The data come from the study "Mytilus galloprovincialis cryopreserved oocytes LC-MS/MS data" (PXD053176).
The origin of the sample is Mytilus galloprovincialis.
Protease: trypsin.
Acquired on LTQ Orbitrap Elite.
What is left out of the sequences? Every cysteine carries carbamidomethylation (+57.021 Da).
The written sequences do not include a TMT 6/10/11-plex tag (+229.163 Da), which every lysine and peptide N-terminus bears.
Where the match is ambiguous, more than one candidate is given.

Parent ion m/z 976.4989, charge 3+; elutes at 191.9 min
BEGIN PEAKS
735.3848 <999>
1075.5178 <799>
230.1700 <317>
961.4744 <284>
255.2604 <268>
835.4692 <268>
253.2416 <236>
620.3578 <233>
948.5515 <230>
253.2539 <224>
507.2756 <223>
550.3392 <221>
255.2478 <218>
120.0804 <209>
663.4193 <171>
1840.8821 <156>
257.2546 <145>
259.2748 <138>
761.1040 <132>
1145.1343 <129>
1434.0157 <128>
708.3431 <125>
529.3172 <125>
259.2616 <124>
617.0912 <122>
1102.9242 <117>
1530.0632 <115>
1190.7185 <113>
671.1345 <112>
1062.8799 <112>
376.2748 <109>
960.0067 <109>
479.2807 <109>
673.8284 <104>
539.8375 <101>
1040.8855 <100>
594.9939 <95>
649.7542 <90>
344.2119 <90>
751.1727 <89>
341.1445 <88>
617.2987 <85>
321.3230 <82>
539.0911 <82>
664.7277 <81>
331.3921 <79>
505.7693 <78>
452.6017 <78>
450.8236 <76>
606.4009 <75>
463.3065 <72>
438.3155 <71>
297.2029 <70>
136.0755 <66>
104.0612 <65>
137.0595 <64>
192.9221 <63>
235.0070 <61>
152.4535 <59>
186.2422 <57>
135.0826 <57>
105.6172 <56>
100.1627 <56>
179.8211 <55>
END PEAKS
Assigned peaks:
376.2748: y1
463.3065: y2
550.3392: y3
663.4193: y4
835.4692: y6
948.5515: y7
344.2119: b1
507.2756: b2
620.3578: b3
735.3848: b4
961.4744: b6
1075.5178: b7
479.2807: a2
341.1445: internal PEN
120.0804: Imm-F
136.0755: Imm-Y
230.1700: cleaved tag
Likeliest peptide: NYIDPENIFGNDNLMIGDLSSK, very strong
Modified residues: only the fixed ones
Elemental formula: C123[13C]8H205N29[15N]2O42S
Calculated monoisotopic mass: 2926.4788 Da
Mass error: -1.3 ppm
Cleavages seen: 12 of 21
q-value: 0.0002
Protein: Alkylglycerone-phosphate synthase (MGAL_10B028680, A0A8B6D7H3)